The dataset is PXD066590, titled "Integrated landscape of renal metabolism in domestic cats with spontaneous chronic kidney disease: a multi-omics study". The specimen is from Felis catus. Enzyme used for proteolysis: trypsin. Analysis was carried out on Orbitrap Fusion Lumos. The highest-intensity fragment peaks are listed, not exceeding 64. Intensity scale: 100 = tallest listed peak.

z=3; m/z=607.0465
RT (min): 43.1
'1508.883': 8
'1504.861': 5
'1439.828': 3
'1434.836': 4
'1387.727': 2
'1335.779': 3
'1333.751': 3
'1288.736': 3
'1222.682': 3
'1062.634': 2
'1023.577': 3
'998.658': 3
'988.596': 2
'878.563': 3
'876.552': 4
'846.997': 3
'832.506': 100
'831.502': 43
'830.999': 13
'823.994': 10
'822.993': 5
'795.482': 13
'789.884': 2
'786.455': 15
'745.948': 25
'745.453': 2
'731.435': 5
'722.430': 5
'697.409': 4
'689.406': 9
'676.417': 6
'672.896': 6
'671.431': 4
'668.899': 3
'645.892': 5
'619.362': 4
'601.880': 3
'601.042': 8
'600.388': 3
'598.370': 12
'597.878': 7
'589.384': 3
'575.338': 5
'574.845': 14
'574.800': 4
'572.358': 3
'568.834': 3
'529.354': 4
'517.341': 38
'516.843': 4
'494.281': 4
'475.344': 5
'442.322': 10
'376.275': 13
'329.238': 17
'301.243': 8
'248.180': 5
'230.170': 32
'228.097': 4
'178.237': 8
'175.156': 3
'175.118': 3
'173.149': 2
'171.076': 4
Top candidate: [TMT6plex]-VLSAADK[TMT6plex]SNVK[TMT6plex]
How sure: secure
Modifications: a TMT 6/10/11-plex tag on the N-terminus, a TMT 6/10/11-plex tag on K7 and a TMT 6/10/11-plex tag on K11
Intensity explained: 39%
Bond coverage: 10 of 10
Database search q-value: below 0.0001
Observed mass: 1818.118 Da
Stretches of unproven order: none
Matched peaks: 230.17 = whole tag, 301.24 = a1, 329.24 = b1, 376.28 = y1, 442.32 = b2, 475.34 = y2, 517.34 = y5 2+, 529.35 = b3, 572.36 = b7 2+, 589.38 = y3, 600.39 = b4, 601.04 = prec-H2O 3+, 645.89 = y8 2+, 671.43 = b5, 672.90 = b9 2+, 676.42 = y4, 689.41 = y9 2+, 722.43 = b10 2+, 745.95 = y10 2+, 786.46 = b6